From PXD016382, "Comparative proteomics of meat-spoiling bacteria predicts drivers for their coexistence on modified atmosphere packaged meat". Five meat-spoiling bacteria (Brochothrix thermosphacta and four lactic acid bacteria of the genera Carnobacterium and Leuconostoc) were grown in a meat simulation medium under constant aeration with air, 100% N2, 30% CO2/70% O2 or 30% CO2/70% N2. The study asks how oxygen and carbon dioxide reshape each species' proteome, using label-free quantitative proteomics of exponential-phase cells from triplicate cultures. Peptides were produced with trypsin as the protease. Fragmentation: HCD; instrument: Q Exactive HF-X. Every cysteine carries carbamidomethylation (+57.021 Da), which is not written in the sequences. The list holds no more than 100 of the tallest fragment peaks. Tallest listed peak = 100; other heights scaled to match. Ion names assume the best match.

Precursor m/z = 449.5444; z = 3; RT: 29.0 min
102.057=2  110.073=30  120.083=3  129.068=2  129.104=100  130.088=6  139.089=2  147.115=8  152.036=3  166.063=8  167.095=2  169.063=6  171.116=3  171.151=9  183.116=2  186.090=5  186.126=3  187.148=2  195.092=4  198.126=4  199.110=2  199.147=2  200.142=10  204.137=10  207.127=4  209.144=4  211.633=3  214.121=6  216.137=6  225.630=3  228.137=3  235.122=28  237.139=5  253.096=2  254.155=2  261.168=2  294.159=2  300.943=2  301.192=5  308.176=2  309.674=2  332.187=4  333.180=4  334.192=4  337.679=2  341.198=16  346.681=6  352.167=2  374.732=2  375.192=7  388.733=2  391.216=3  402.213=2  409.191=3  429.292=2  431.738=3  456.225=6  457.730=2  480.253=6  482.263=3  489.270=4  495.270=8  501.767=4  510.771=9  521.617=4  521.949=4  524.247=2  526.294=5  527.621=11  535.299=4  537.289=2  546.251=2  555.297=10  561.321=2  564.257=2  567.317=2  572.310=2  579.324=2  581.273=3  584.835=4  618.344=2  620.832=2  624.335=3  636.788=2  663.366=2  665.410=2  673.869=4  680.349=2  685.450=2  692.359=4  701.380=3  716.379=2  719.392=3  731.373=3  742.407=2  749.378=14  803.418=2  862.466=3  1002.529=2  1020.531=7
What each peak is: 102.057 immonium E; 110.073 immonium H; 120.083 immonium F; 129.104 y1-H2O; 130.088 y1-NH3; 147.115 y1; 167.095 y3^2+; 169.063 b2-NH3; 186.090 b2; 333.180 y3; 402.213 y7^2+; 457.730 y8-H2O^2+; 480.253 y4; 524.247 y9^2+; 579.324 y5; 581.273 y10^2+; 636.788 y11-NH3^2+; 716.379 y6; 803.418 y7
Matches:
* GQNDESHVFGEK (confidence 0.98)
Calculated mass: 1345.5899 Da | Mass error: +16.0 ppm | Matched intensity: 35% | Cleavages seen: 8 of 11 | Source protein: Class I SAM-dependent rRNA methyltransferase (RAK27_01130, A0AAW9JY28) | Species: Carnobacterium maltaromaticum